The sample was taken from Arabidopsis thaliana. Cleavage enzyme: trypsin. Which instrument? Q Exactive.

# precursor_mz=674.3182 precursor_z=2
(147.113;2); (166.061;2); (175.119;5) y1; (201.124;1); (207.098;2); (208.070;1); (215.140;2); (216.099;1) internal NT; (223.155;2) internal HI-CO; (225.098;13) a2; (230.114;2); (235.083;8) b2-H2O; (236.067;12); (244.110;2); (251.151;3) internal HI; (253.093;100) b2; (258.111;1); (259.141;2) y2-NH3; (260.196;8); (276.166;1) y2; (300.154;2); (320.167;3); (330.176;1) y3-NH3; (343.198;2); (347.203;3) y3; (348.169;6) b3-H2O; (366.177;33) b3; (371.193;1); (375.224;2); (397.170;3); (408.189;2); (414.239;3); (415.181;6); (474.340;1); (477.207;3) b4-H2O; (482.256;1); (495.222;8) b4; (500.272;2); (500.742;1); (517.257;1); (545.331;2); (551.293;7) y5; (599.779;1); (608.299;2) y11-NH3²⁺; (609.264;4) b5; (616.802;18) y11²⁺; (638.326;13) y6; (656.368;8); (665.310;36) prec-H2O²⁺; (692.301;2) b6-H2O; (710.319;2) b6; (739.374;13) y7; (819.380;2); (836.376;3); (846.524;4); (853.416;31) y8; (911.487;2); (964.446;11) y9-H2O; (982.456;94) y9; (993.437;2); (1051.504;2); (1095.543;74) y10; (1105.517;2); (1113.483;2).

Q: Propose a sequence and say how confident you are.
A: DHIENTSGFATR
P(correct): 99%